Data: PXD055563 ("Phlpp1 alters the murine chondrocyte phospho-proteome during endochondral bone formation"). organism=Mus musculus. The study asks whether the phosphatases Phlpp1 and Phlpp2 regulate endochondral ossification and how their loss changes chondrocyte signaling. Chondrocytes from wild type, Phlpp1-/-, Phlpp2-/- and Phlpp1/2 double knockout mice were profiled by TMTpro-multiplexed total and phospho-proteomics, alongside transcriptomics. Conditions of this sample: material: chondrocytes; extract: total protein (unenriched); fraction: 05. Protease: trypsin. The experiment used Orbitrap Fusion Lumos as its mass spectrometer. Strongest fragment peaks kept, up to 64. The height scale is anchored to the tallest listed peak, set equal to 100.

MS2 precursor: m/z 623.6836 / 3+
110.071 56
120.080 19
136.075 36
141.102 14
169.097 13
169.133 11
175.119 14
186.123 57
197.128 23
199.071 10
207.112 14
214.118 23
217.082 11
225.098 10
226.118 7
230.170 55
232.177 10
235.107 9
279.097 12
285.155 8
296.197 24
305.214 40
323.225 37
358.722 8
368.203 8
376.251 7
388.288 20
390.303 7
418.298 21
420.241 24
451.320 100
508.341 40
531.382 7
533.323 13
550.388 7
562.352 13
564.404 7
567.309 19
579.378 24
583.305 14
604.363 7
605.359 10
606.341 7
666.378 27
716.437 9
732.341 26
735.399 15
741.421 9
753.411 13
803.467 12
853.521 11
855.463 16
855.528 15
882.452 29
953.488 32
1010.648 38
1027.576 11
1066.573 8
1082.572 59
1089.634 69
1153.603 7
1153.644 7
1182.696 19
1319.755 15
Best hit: (+304.21)-DFVSEAISHQK(+304.21) (99%)
Mods: a TMTpro tag on the N-terminus and a TMTpro tag on K11
Theoretical neutral mass: 1868.0289 Da
Precursor error: +0.0 ppm
Intensity explained: 34%
Bonds covered: 10 of 10
From protein: 5-cytosine rRNA methyltransferase NSUN4 (Nsun4, Q9CZ57)
Residues: 97-107
Precursor neutral mass: 1868.029 Da
Residues whose order the peaks leave open: none
Ion assignments: y(1) +K(+304.21) (451.320); y(2) +Q (579.378); y(3) +H (716.437); y(3)++ (358.722); y(4) +S (803.467); b(1) +(+304.21)-D (420.241); b(2) +F (567.309); b(3) +V (666.378); b(4) +S (753.411); b(5) +E (882.452); b(6) +A (953.488); b(7) +I (1066.573); b(8) +S (1153.603); y(2)-NH3 (562.352); b(4)-H2O (735.399); immonium H (110.071); immonium F (120.080); intact tag (305.214)